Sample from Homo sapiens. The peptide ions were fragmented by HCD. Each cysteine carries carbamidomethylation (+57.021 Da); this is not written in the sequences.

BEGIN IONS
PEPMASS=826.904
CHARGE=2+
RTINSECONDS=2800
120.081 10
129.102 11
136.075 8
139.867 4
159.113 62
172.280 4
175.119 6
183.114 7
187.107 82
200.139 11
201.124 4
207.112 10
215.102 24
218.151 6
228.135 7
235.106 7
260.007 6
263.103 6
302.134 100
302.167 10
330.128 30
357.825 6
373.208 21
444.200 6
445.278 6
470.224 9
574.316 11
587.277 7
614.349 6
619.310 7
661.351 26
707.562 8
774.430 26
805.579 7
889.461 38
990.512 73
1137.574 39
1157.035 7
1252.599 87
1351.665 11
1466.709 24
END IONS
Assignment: SVDVDFTDLSENLAK
Match probability: 99%
Modified residues: none | Formula: C71H113N17O28 | Share of listed intensity explained: 83% | Protein: Ubiquitin carboxyl-terminal hydrolase 38 (USP38, Q8NB14) | Species: Homo sapiens | Precursor neutral mass: 1651.793 Da
Peaks accounted for: [(218.15, "y2"), (445.28, "y4"), (574.32, "y5"), (661.35, "y6"), (774.43, "y7"), (889.46, "y8"), (990.51, "y9"), (1137.57, "y10"), (1252.60, "y11"), (1351.67, "y12"), (1466.71, "y13"), (187.11, "b2"), (302.13, "b3"), (129.10, "y1-H2O"), (200.14, "y2-H2O"), (201.12, "y2-NH3"), (159.11, "a2"), (215.10, "int(VD)"), (228.14, "int(NL)"), (235.11, "int(DF-CO)"), (263.10, "int(DF)"), (330.13, "int(DVD)"), (120.08, "Imm-F")]